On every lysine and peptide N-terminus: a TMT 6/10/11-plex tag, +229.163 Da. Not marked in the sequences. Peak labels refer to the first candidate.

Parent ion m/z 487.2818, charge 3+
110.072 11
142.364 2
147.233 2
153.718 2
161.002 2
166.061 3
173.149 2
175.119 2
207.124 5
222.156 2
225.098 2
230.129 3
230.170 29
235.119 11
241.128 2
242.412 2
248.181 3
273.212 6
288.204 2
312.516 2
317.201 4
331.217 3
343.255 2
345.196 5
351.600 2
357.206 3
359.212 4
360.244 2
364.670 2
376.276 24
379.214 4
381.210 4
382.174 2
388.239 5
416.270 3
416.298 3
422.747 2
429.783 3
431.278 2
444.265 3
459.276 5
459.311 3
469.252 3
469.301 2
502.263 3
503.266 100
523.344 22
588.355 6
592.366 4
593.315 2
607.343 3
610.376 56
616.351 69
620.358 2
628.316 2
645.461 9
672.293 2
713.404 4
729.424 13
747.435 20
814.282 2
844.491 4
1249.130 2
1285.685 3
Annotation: [(376.276, "y1 +K"), (523.344, "y2 +F"), (610.376, "y3 +S"), (747.435, "y4 +H"), (844.491, "y5 +P"), (422.747, "y5++"), (317.201, "b1 +S"), (388.239, "b2 +A"), (503.266, "b3 +D"), (616.351, "b4 +L"), (713.404, "b5 +P"), (469.252, "b7++ +HS"), (592.366, "y3-H2O"), (729.424, "y4-H2O"), (360.244, "a2"), (588.355, "a4"), (207.124, "int. PH-CO"), (225.098, "int. HS"), (235.119, "int. PH"), (110.072, "Imm-H"), (230.170, "whole tag")]
Assignment: SADLPHSFK (0.99)
Elemental formula: C61[13C]8H108N14[15N]2O18 | Theoretical neutral mass: 1458.8237 Da | Precursor error: -0.1 ppm | Explained intensity: 76%

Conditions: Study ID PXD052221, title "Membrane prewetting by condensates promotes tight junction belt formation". Species of origin: Canis lupus familiaris. Experimental condition: strain: MDCK-II. The proteins had been digested by trypsin. For these measurements the instrument was Orbitrap Fusion Lumos.